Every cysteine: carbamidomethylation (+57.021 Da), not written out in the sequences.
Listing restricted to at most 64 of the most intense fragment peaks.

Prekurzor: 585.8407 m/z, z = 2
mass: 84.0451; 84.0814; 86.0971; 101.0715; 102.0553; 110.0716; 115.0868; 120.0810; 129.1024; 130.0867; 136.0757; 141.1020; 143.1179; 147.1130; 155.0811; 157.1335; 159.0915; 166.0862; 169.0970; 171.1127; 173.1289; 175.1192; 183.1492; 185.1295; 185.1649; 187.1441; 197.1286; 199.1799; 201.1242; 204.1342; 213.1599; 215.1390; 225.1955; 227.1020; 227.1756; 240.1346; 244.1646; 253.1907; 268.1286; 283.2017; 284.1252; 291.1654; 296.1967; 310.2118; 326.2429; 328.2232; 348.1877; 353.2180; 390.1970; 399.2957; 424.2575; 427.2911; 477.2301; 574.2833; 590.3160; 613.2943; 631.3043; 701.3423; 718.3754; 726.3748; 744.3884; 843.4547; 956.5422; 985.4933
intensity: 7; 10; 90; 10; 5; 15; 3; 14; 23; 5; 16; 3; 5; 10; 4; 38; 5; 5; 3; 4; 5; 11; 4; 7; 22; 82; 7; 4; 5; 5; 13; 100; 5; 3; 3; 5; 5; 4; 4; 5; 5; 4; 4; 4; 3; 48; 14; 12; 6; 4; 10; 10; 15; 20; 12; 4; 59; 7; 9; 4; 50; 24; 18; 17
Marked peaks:
147.1130  y1 +K
204.1342  y2 +G
291.1654  y3 +S
348.1877  y4 +G
477.2301  y5 +E
574.2833  y6 +P
631.3043  y7 +G
744.3884  y8 +I
843.4547  y9 +V
956.5422  y10 +L
215.1390  b2 +TL
328.2232  b3 +L
427.2911  b4 +V
129.1024  y1-H2O
130.0867  y1-NH3
613.2943  y7-H2O
726.3748  y8-H2O
197.1286  b2-H2O
310.2118  b3-H2O
187.1441  a2
399.2957  a4
143.1179  int IG-CO
155.0811  int GP
171.1127  int IG
185.1649  int LV-CO
199.1799  int LL-CO
213.1599  int LV
227.1020  int PE
227.1756  int LL
284.1252  int GPE
326.2429  int LLV
84.0451  E-H2O immonium
84.0814  K-NH3 immonium
86.0971  L/I immonium
102.0553  E immonium
Assignment: TLLVIGPEGSGK [very strong]
Molecular formula: C52H91N13O17 | Monoisotopic mass: 1169.6656 Da | Source protein: Tetratricopeptide repeat/ClpX C4-type zinc finger protein (MXAN_4216, Q1D4N2) | Position in protein: 364-375 | Taxon: Myxococcus xanthus

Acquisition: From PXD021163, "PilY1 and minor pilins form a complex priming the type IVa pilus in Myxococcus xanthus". Sample organism: Myxococcus xanthus DK 1622. The proteins underwent trypsin digestion. The experiment used Q Exactive as its mass spectrometer.